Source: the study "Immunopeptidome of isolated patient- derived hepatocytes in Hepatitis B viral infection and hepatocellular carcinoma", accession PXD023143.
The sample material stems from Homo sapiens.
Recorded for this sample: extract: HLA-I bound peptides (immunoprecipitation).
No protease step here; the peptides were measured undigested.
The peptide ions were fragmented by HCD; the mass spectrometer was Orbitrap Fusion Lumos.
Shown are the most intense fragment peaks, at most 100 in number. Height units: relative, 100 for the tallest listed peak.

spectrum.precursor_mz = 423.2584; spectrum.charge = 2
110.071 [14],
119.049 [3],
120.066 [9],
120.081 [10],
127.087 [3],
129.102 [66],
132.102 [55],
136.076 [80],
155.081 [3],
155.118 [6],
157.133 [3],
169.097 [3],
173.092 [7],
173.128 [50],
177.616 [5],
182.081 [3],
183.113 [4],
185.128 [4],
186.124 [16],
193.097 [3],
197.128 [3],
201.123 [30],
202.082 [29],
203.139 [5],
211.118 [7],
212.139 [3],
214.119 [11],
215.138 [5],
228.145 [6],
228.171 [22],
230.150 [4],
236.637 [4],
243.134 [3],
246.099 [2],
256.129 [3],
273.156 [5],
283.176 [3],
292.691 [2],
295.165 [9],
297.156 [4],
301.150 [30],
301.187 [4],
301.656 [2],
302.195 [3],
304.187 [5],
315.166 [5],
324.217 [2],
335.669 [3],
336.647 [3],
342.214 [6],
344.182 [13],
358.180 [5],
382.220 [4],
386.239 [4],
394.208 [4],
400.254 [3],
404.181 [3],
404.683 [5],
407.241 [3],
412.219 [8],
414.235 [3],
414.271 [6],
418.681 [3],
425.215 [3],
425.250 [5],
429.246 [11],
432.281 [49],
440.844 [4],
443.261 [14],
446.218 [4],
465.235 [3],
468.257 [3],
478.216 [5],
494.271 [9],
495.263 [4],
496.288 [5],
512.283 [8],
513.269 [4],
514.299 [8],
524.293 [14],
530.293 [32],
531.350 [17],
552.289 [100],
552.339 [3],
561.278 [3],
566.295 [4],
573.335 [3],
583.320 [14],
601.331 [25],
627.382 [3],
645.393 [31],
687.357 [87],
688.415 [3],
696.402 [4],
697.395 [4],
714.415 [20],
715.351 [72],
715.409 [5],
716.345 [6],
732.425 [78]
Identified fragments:
  132.102 y1
  203.139 y2
  304.187 y3
  432.281 y4
  531.350 y5
  645.393 y6
  732.425 y7
  201.123 b2
  315.166 b3
  414.235 b4
  714.415 b7
  185.128 y2-18
  414.271 y4-18
  627.382 y6-18
  183.113 b2-18
  297.156 b3-18
  696.402 b7-18
  697.395 b7-17
  173.128 a2
  386.239 a4
  283.176 KTA-18 internal
  301.150 SNV internal
  301.187 KTA internal
  342.214 NVK internal
  400.254 VKTA internal
  429.246 SNVK internal
  443.261 NVKT internal
First choice: ISNVKTAL
Confidence in the match: 0.99
Chemical formula: C37H68N10O12; Intensity explained: 35%; Backbone bonds with an ion: 7 of 7; From protein: Cytoskeleton-associated protein 5 (CKAP5, Q14008); Protein positions: 757-764; Measured neutral mass: 844.502 Da; Order not shown by the fragments: none